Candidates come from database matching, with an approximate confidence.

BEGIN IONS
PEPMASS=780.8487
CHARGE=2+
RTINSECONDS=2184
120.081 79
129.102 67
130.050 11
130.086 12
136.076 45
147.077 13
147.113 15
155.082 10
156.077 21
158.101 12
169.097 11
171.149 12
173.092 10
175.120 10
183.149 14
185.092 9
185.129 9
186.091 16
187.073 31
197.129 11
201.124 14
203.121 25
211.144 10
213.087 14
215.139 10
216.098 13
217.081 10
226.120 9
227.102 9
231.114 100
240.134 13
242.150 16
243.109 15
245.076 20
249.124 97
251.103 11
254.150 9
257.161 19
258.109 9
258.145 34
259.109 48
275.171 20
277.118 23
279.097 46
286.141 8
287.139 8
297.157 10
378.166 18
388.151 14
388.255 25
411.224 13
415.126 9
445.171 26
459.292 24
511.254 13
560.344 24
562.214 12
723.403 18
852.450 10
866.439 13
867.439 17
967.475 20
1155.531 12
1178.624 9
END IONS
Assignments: 120.081 imm(F); 129.102 y1-H2O; 130.086 y1-NH3; 136.076 imm(Y); 147.113 y1; 155.082 int(TA-H2O); 173.092 int(TA); 185.129 int(AL); 187.073 int(EG); 217.081 int(DE-CO); 242.150 int(LQ); 245.076 int(DE); 249.124 a2; 257.161 y2-H2O; 258.145 y2-NH3; 259.109 b2-H2O; 275.171 y2; 277.118 b2; 378.166 a3; 388.151 b3-H2O; 388.255 y3; 445.171 b4-H2O; 459.292 y4; 560.344 y5; 723.403 y6; 852.450 y7; 967.475 y8; 1155.531 y10
Likeliest peptide: EFEGMDEYTALQK (prob. 99%)
Theoretical neutral mass: 1559.6814 Da
Mass error: +0.9 ppm
Matched intensity: 57%
Bonds covered: 10 of 12

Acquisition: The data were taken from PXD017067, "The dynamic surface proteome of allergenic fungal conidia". Sample details: organism: Alternaria alternata; material: resting conidia. The enzyme used for digestion was trypsin. The instrument used was Q Exactive.